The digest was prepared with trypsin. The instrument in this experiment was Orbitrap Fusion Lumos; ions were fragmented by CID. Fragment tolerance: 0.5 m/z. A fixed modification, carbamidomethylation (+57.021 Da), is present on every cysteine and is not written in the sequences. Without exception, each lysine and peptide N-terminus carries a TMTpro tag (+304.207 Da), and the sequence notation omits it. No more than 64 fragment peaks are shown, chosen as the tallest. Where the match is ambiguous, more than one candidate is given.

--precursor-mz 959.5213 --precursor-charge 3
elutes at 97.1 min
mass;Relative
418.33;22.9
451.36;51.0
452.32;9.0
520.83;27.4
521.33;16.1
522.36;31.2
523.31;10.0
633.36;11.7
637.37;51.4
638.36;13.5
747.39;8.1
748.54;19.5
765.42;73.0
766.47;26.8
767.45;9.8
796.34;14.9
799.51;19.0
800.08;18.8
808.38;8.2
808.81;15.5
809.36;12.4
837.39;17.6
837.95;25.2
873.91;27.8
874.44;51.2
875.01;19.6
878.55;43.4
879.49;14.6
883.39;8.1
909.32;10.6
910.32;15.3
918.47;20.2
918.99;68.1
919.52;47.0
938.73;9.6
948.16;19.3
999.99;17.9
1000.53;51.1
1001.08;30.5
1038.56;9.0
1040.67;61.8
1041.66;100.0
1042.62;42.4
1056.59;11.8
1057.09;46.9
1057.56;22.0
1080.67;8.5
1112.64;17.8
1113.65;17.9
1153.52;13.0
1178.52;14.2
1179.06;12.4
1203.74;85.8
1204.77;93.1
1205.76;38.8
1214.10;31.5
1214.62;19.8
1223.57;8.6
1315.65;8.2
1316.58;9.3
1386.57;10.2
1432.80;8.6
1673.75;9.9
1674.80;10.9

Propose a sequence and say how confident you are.
1. LPLQANVYPMTTMAYIQDAK	very strong, 99%

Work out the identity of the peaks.
y6 = 1041.66, b19-H2O^2 = 1204.77, b8 = 1203.74, y4 = 765.42, b7 = 1040.67, y3 = 637.37, y1 = 451.36, y5 = 878.55, y6 13C = 1042.62, b19^2 = 1214.10, y2 = 522.36, y4 13C = 766.47, b1 = 418.33, b14^2 = 918.47, a5 = 799.51, b15^2 = 999.99, y7 = 1112.64, y12^2 = 837.39, y5 13C = 879.49, b18^2 = 1178.52, y3 13C = 638.36, b16^2 = 1056.59, y12 13C = 1674.80, y2 13C = 523.31, y12 = 1673.75, y1 13C = 452.32, b13^2 = 883.39